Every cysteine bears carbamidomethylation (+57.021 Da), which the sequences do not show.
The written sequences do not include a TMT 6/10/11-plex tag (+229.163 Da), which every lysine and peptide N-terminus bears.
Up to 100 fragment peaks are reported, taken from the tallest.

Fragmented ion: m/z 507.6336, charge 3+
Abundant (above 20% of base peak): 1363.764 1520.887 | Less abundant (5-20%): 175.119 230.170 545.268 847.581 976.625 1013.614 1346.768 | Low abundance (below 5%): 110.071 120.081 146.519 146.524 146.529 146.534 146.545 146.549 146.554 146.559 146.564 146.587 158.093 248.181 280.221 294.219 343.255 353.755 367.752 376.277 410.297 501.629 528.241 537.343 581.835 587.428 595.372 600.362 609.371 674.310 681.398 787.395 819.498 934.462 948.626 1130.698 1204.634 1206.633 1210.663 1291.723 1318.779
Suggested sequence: KFLQ(deam)PGSQ(deam)R
P(correct): 0.99
Formula: C63[13C]8H115N15[15N]2O19 | Monoisotopic mass: 1519.8764 Da | Precursor mass error: +1.7 ppm | Share of listed intensity explained: 62%
Assignments: 175.119: y1, 545.268: y5, 674.310: y6, 787.395: y7, 934.462: y8, 587.428: b1, 294.219: b1 2+, 367.752: b2 2+, 847.581: b3, 976.625: b4, 537.343: b5 2+, 1130.698: b6, 609.371: b7 2+, 1346.768: b8, 158.093: y1-NH3, 528.241: y5-NH3, 600.362: b7-H2O 2+, 948.626: a4, 1318.779: a8, 501.629: p-H2O 3+, 1520.887: p, 120.081: imm(F), 230.170: tag ion

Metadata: Taxonomy: Mus musculus. This study develops SICyLIA-TMT, which labels reduced and reversibly oxidized cysteines with light and heavy iodoacetamide and multiplexes samples with TMT, to quantify cysteine oxidation and protein levels together. This part measures liver tissue from leptin-deficient obese ob/ob mice and lean wild-type mice without a carrier channel, with all samples mixed in one TMT set. The sample: strain: C57BL/6J background; material: liver; tmt channels: wild type and ob/ob mouse livers. Proteolysis was carried out with trypsin. Instrument used: Orbitrap Fusion Lumos. The peak lists were processed by MaxQuant, which moves fragments of known charge to their 1+ m/z.